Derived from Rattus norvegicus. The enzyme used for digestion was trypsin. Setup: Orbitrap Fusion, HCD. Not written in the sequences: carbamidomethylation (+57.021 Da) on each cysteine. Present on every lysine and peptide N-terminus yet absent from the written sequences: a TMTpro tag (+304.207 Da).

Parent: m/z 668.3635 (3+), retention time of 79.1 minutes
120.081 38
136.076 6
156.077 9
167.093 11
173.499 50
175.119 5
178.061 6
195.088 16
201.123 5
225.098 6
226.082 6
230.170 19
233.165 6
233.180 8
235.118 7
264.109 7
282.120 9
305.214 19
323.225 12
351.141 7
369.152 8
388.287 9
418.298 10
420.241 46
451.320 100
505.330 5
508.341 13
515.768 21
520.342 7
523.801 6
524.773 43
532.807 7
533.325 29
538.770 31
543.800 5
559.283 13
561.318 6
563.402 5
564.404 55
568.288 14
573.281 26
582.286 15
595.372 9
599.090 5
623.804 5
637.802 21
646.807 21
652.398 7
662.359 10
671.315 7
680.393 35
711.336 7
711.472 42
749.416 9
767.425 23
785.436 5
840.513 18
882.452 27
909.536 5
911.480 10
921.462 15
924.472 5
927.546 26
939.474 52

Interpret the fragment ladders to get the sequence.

Precursor neutral mass is 2002.069 Da (m/z 668.3635, charge state 3+).

Take water plus a proton (19.018) as the start and read the y series from the C-terminus:
y1 451.320: +432.302 = K(+304.21)
y2 564.404: +113.084 = L/I
y3 711.472: +147.068 = F
y4 840.513: +129.041 = E
y5 927.546: +87.033 = S
Gap from the last y ion to MH+: 1075.53 = a gap of unknown composition

Series: b; read from: N-terminus; start: a proton (1.007):
b1 420.241: +419.234 = D with the terminal +304.21
b2 533.325: +113.084 = L/I
b3 680.393: +147.068 = F
b4 767.425: +87.032 = S
b5 882.452: +115.027 = D
b6 939.474: +57.022 = G

Between the cleavages of b 939.474 and y 927.546, by the precursor mass: 137.06 = H

Peptide match DLFSDGHSEFLK; calc. mass 2002.066 Da. Caveat: nothing in these steps tells L from I.

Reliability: 0.99
Peak identities:
* 451.320 = y1
* 564.404 = y2
* 939.474 = b6
* 420.241 = b1
* 711.472 = y3
* 120.081 = imm. F
* 680.393 = b3
* 538.770 = b7 2+
* 533.325 = b2
* 882.452 = b5
* 573.281 = b8-H2O 2+
* 927.546 = y5
* 767.425 = b4
* 637.802 = b9-H2O 2+
* 646.807 = b9 2+
* 305.214 = cleaved tag
* 840.513 = y4
* 195.088 = int(GH)
* 921.462 = b6-H2O
* 582.286 = b8 2+
* 167.093 = int(GH-CO)
* 911.480 = a6
* 282.120 = int(GHS)
* 749.416 = b4-H2O
* 652.398 = a3
* 532.807 = y6 2+
* 711.336 = b10-H2O 2+
* 264.109 = int(GHS-H2O)
* 523.801 = y6-H2O 2+
* 561.318 = y7 2+
* 225.098 = int(HS)
* 909.536 = y5-H2O
* 505.330 = a2